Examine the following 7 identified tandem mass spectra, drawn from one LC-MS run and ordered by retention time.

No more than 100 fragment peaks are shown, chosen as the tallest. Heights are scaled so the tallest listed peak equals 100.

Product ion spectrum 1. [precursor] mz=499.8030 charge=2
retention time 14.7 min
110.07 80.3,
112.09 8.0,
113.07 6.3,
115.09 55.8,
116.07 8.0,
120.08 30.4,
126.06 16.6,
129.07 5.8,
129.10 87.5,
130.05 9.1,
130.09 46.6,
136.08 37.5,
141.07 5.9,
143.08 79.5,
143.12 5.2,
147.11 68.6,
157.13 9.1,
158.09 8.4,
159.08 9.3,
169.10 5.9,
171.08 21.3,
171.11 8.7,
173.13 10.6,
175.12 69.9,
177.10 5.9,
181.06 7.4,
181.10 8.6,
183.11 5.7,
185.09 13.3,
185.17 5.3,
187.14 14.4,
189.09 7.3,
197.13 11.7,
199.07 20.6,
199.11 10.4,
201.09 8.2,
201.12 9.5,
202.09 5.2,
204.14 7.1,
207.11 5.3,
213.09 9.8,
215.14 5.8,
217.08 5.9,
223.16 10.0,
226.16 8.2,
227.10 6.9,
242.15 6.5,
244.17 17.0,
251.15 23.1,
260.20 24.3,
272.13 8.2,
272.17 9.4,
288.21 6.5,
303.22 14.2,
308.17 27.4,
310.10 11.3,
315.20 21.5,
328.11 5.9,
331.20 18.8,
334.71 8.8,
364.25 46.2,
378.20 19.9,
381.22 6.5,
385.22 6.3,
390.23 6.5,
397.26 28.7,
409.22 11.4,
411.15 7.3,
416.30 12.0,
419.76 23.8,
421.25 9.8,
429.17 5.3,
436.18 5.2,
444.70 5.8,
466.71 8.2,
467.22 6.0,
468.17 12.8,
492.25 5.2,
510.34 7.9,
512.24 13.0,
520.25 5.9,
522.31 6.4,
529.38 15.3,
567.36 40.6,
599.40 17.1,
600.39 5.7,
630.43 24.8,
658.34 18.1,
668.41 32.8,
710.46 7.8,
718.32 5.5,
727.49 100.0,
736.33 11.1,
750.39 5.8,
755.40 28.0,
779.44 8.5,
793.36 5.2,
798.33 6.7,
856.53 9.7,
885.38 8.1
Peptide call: AAEPTLIRK
Probability: 99%
Close rivals: none in contention
Modifications: none; Chemical formula: C44H79N13O13; Precursor error: -0.6 ppm; Explained intensity: 36%; Cleavages seen: 7 of 8
Fragment ions: 147.11: y1; 303.22: y2; 416.30: y3; 529.38: y4; 630.43: y5; 727.49: y6; 364.25: y6^2+; 856.53: y7; 143.08: b2; 272.13: b3; 129.10: y1-H2O; 130.09: y1-NH3; 710.46: y6-NH3; 419.76: y7-H2O^2+; 115.09: a2; 112.09: immonium R-NH3

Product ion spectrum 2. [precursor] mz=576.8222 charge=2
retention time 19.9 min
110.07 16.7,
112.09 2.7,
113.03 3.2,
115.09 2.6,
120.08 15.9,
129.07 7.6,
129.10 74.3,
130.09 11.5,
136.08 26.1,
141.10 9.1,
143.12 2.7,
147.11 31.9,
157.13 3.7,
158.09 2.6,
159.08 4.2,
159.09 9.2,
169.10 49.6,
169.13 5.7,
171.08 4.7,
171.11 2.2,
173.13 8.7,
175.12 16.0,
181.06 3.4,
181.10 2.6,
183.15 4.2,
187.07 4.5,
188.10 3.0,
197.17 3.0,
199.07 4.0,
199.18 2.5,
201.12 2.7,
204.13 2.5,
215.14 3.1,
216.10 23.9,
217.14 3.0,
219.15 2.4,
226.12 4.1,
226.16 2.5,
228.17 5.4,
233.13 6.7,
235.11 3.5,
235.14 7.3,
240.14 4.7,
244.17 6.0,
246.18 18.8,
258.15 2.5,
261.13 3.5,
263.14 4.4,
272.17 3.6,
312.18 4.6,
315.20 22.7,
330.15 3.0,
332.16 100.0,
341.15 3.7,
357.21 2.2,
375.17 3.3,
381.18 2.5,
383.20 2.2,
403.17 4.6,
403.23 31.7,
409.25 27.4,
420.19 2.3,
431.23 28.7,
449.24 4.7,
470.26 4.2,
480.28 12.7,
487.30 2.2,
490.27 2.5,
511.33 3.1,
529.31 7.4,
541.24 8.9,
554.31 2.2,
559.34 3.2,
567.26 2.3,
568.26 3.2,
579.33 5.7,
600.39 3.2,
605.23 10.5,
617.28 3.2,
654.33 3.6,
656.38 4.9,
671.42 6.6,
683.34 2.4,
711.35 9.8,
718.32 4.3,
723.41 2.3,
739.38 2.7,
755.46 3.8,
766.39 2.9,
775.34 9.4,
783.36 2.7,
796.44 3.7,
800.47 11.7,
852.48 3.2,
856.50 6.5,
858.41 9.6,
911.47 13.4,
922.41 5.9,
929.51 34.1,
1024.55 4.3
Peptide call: KIDLELEHR
Probability: 90%
Close rivals: none in contention
Modifications: none; Chemical formula: C50H85N15O16; Precursor error: -0.0 ppm; Explained intensity: 8%; Cleavages seen: 7 of 8
Fragment ions: 175.12: y1; 312.18: y2; 554.31: y4; 683.34: y5; 796.44: y6; 911.47: y7; 1024.55: y8; 357.21: b3; 158.09: y1-NH3; 110.07: immonium H; 112.09: immonium R-NH3

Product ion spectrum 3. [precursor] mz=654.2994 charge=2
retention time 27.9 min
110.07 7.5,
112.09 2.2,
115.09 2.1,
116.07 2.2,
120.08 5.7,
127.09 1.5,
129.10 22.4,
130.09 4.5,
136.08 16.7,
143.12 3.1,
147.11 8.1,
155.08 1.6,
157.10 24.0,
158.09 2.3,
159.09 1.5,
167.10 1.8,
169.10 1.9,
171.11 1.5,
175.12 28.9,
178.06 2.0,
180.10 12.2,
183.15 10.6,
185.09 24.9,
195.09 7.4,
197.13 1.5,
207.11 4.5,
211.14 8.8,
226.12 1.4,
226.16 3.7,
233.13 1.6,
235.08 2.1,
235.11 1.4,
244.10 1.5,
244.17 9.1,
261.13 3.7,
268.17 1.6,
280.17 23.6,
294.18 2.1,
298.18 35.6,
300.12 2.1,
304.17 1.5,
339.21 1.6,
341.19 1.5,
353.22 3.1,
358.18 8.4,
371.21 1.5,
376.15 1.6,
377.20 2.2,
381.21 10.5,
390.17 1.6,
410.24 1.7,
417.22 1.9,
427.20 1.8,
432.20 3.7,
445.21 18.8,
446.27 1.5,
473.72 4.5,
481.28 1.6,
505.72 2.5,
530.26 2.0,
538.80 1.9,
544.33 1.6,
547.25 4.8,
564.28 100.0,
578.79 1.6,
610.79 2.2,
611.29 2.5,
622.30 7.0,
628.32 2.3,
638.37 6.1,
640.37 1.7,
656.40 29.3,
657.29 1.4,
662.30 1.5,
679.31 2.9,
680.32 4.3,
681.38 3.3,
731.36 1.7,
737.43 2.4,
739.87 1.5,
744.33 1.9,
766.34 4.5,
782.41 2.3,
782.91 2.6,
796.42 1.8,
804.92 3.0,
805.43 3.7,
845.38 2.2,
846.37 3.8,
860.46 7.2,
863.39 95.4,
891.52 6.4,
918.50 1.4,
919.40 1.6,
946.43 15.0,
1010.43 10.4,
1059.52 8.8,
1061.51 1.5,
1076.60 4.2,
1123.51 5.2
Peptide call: SPLM[+15.9949]PSDPYER
Probability: 99%
Close rivals: none in contention
Modifications: oxidation on M4; Chemical formula: C56H86N14O20S; Precursor error: -1.6 ppm; Explained intensity: 70%; Cleavages seen: 9 of 10
Fragment ions: 175.12: y1; 304.17: y2; 564.28: y4; 679.31: y5; 766.34: y6; 863.39: y7; 432.20: y7^2+; 1010.43: y8; 505.72: y8^2+; 1123.51: y9; 610.79: y10^2+; 185.09: b2; 298.18: b3; 445.21: b4; 744.33: b7; 158.09: y1-NH3; 547.25: y4-NH3; 845.38: y7-H2O; 846.37: y7-NH3; 946.43: y8-CH4SO; 473.72: y8-CH4SO^2+; 1059.52: y9-CH4SO; 578.79: y10-CH4SO^2+; 280.17: b3-H2O; 381.21: b4-CH4SO; 427.20: b4-H2O; 611.29: b6-H2O; 680.32: b7-CH4SO; 157.10: a2; 417.22: a4; 622.30: prec-CH4SO^2+; 183.15: internal PL-CO; 211.14: internal PL; 261.13: internal LM[+15.9949]; 300.12: internal PSD; 358.18: internal PLM[+15.9949]; 376.15: internal DPY; 390.17: internal PYE; 657.29: internal PLM[+15.9949]PSD; 112.09: immonium R-NH3; 136.08: immonium Y

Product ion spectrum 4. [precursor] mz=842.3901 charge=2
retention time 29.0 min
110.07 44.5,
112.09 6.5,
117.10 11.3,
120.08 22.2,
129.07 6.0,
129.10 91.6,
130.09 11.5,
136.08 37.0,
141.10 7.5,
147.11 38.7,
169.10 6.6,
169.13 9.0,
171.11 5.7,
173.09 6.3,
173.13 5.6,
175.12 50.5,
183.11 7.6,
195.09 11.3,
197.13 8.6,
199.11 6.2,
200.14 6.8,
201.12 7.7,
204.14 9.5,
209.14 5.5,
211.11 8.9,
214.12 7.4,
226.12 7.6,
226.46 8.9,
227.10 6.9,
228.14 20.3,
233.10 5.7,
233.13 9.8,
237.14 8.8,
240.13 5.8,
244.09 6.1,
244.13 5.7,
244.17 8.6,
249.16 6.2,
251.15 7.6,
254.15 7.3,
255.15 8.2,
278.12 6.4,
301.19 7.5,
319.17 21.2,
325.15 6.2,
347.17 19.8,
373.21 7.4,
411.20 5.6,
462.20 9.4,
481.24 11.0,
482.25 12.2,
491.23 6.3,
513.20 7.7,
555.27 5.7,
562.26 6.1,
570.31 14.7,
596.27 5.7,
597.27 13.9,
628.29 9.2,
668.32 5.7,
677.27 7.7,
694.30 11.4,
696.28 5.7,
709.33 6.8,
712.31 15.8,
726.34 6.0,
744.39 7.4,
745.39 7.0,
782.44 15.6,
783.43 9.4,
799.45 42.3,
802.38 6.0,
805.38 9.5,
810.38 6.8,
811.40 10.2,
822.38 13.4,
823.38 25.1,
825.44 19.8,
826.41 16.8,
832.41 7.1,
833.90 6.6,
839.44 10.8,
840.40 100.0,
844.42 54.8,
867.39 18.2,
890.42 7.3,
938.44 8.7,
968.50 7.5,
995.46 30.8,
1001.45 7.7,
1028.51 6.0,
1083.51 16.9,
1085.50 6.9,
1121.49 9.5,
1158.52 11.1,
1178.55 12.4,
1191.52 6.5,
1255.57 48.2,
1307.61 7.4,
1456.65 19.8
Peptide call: VQGGSPYGAGTFAGDGSR
Probability: 99%
Close rivals: none in contention
Modifications: none; Chemical formula: C71H106N22O26; Precursor error: +0.5 ppm; Explained intensity: 26%; Cleavages seen: 12 of 17
Fragment ions: 175.12: y1; 319.17: y3; 491.23: y5; 562.26: y6; 709.33: y7; 810.38: y8; 867.39: y9; 938.44: y10; 995.46: y11; 1158.52: y12; 1255.57: y13; 628.29: y13^2+; 1456.65: y16; 228.14: b2; 211.11: b2-NH3; 325.15: b4-NH3; 411.20: b5-H2O; 200.14: a2; 244.09: internal AGD; 112.09: immonium R-NH3; 120.08: immonium F; 136.08: immonium Y

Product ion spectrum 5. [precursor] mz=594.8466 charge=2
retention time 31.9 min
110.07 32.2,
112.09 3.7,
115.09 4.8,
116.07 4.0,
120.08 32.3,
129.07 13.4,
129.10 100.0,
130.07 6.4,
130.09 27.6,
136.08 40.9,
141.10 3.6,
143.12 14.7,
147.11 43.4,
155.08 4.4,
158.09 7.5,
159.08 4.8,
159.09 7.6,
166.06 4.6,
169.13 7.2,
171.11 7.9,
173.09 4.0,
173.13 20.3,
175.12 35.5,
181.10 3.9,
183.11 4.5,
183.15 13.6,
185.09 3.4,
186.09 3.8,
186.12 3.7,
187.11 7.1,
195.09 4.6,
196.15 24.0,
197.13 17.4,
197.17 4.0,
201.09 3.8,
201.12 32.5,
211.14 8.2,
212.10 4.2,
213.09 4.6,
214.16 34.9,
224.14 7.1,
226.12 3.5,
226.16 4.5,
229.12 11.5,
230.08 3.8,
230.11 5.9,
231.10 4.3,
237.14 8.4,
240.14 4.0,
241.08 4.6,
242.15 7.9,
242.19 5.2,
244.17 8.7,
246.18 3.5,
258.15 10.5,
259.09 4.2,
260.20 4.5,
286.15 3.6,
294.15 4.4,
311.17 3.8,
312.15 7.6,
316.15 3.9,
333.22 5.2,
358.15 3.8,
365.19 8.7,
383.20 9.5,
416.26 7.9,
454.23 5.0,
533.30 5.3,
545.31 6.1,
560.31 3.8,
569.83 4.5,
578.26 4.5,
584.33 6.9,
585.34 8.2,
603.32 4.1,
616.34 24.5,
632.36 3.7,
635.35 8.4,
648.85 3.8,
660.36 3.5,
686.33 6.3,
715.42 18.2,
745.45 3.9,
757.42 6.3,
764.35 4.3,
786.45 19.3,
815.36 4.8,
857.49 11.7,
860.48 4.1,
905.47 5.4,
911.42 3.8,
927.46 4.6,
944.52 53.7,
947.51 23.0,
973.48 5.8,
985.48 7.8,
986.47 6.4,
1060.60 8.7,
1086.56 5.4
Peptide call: KLSDLVAESVK
Probability: 90%
Close rivals: none in contention
Modifications: none; Chemical formula: C52H93N13O18; Precursor error: +2.1 ppm; Explained intensity: 23%; Cleavages seen: 9 of 10
Fragment ions: 147.11: y1; 246.18: y2; 333.22: y3; 533.30: y5; 632.36: y6; 745.45: y7; 860.48: y8; 947.51: y9; 1060.60: y10; 242.19: b2; 129.10: y1-H2O; 130.09: y1-NH3; 258.15: y5-H2O^2+
Probable second peptide in the scan: QISAAVAELQR, charge 2, m/z 593.33; its peaks: 175.12: y1; 242.15: b2; 416.26: y3; 545.31: y4; 616.34: y5; 715.42: y6; 786.45: y7; 857.49: y8; 944.52: y9

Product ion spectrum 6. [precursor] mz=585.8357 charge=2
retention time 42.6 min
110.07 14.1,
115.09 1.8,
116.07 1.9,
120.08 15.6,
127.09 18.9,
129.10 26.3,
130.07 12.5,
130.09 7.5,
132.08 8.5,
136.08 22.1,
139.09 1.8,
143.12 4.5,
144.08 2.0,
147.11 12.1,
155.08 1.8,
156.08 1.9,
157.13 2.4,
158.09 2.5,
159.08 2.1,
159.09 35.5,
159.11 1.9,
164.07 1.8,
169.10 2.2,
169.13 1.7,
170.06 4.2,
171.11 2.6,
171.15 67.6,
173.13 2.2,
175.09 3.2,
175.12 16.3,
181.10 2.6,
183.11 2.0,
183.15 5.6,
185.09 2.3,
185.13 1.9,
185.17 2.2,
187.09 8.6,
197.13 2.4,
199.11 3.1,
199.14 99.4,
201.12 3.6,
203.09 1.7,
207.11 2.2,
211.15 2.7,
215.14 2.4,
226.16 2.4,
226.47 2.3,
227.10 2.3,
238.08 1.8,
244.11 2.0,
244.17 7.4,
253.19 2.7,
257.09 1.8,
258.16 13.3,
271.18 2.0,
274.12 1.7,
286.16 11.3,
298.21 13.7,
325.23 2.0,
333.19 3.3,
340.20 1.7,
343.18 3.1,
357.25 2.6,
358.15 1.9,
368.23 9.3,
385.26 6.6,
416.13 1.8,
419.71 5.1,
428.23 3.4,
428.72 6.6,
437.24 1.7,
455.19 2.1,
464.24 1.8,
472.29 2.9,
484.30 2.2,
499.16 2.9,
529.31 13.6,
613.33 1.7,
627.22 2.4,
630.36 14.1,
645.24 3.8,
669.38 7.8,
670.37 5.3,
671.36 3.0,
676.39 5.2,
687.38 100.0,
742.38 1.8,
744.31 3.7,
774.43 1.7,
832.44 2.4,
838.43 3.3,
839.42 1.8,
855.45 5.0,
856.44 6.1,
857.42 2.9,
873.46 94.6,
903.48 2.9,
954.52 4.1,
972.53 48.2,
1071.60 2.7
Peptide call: VVVWGTGSPLR
Probability: 99%
Close rivals: none in contention
Modifications: none; Chemical formula: C54H87N15O14; Precursor error: +1.0 ppm; Explained intensity: 67%; Cleavages seen: 9 of 10
Fragment ions: 175.12: y1; 385.26: y3; 472.29: y4; 529.31: y5; 630.36: y6; 687.38: y7; 873.46: y8; 437.24: y8^2+; 972.53: y9; 1071.60: y10; 199.14: b2; 298.21: b3; 484.30: b4; 158.09: y1-NH3; 271.18: y2-NH3; 368.23: y3-NH3; 613.33: y6-NH3; 669.38: y7-H2O; 855.45: y8-H2O; 856.44: y8-NH3; 428.23: y8-H2O^2+; 428.72: y8-NH3^2+; 954.52: y9-H2O; 171.15: a2; 159.08: internal GT; 183.15: internal PL-CO; 185.09: internal SP; 211.15: internal PL; 244.11: internal WG; 258.16: internal VW-CO; 286.16: internal VW; 343.18: internal VWG; 159.09: immonium W

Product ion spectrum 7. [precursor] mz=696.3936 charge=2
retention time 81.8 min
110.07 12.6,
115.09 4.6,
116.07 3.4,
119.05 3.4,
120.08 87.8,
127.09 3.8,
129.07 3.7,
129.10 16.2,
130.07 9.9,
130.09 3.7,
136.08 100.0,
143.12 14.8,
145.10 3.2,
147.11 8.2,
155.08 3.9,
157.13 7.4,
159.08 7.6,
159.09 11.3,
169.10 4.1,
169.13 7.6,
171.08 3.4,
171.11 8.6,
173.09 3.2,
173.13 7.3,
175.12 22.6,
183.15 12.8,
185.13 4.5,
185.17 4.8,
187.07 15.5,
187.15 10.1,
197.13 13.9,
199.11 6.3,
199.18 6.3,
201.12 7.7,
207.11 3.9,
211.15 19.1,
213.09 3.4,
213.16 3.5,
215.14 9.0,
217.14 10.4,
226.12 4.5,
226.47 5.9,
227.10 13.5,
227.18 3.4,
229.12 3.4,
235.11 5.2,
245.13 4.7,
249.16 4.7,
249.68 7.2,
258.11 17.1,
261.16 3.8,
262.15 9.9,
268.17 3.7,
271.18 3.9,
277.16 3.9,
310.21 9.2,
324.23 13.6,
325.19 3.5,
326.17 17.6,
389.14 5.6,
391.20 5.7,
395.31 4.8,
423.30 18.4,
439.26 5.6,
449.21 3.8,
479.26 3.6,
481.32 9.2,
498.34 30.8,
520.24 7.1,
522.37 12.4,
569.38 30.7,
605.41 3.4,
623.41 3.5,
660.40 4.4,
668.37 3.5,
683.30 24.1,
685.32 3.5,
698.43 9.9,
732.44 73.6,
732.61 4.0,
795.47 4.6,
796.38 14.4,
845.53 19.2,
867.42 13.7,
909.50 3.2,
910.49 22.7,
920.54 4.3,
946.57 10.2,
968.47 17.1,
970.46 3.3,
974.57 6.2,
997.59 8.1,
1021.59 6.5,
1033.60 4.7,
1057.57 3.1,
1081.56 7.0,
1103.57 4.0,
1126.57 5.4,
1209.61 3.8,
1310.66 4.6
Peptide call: DAAITFLEGIITK
Probability: 90%
Close rivals: none in contention
Modifications: none; Chemical formula: C64H106N14O20; Precursor error: +1.3 ppm; Explained intensity: 16%; Cleavages seen: 6 of 12
Fragment ions: 147.11: y1; 660.40: y6; 920.54: y8; 1021.59: y9; 187.07: b2; 258.11: b3; 129.10: y1-H2O; 130.09: y1-NH3; 159.08: a2; 120.08: immonium F

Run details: The proteins were cleaved with trypsin. Fragmentation was carried out by HCD.